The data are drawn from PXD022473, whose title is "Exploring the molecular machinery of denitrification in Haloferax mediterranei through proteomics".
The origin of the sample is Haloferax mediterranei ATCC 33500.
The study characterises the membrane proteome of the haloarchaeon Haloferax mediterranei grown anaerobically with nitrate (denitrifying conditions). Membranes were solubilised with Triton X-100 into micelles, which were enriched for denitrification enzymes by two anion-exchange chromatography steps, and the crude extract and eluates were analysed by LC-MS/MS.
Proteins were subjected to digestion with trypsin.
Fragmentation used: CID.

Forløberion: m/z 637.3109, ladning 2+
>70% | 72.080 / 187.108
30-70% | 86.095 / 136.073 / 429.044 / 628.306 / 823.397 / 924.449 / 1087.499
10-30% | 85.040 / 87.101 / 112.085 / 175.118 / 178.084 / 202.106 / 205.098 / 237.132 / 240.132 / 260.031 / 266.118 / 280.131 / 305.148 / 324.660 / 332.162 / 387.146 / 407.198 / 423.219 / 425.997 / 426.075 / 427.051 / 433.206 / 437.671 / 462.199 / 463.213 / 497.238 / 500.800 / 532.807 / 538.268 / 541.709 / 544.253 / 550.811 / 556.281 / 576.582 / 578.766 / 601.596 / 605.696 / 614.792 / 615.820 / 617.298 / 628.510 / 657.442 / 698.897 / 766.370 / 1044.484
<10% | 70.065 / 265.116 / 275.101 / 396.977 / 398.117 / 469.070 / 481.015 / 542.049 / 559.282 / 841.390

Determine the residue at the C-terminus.
Residue: arginine (R).

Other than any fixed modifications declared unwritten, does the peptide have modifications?
None to report.

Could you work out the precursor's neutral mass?
In daltons, 1272.607, from (m/z − 1.00728) × 2.

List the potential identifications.
VSYTGDISFER
Estimated probability: 99%

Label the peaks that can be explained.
[(72.08, "V immonium"), (187.11, "b_2"), (136.07, "Y immonium"), (628.31, "precursor-H2O++"), (924.45, "y_8"), (86.10, "L/I immonium"), (823.40, "b_8"), (1087.50, "y_9"), (544.25, "y_9++"), (332.16, "b_3-H2O"), (538.27, "y_4"), (766.37, "y_6"), (578.77, "y_10-H2O++"), (433.21, "b_4-H2O"), (175.12, "y_1"), (265.12, "internal YT")]

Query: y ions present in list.
y1, y4, y6, y8 and y9.

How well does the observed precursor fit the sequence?
That is an error of +6.8 ppm, since the calculated m/z is 637.3066.